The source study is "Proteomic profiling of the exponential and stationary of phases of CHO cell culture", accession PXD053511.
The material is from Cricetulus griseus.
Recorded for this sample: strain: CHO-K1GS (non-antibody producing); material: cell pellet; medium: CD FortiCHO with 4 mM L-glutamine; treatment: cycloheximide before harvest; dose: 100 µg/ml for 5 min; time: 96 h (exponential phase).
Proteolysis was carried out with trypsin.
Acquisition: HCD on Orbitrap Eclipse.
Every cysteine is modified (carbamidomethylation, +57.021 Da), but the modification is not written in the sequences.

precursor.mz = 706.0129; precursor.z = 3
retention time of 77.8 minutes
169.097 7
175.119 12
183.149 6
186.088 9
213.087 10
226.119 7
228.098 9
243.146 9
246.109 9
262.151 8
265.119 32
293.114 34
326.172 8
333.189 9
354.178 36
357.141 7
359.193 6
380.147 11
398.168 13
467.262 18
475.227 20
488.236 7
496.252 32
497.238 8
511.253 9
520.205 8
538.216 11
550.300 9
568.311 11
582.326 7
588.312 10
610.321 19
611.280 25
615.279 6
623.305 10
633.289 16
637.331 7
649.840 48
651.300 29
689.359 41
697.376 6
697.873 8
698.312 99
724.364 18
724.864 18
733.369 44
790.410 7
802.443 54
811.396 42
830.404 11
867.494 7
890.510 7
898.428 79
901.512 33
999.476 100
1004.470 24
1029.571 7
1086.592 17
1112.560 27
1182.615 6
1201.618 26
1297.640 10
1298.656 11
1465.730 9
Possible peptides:
1) YESSALPAGQLTSLSDYASR, probability 99%
Theoretical neutral mass: 2115.0120 Da; Mass error: +2.3 ppm; Intensity explained: 65%; Bonds covered: 15 of 19; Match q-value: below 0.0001; Precursor neutral mass: 2115.017 Da
Labelled peaks: 999.48: y9; 698.31: y6; 898.43: y8; 733.37: y14++; 811.40: y7; 354.18: internal PAGQ; 293.11: b2; 265.12: a2; 496.25: y4; 651.30: b6; 1112.56: y10; 611.28: y5; 1004.47: b10; 724.86: y14-H2O++ 13C; 724.36: y14-H2O++; 467.26: internal PAGQL; 633.29: b6-H2O; 175.12: y1; 538.22: b5; 380.15: b3; 568.31: internal PAGQLT; 623.31: a6; 1297.64: y12; 228.10: internal SSA-H2O; 246.11: internal SSA; 186.09: internal GQ; 333.19: y3; 1465.73: y14; 520.21: b5-H2O; 262.15: y2; 169.10: internal PA; 226.12: internal PAG; 359.19: internal SSAL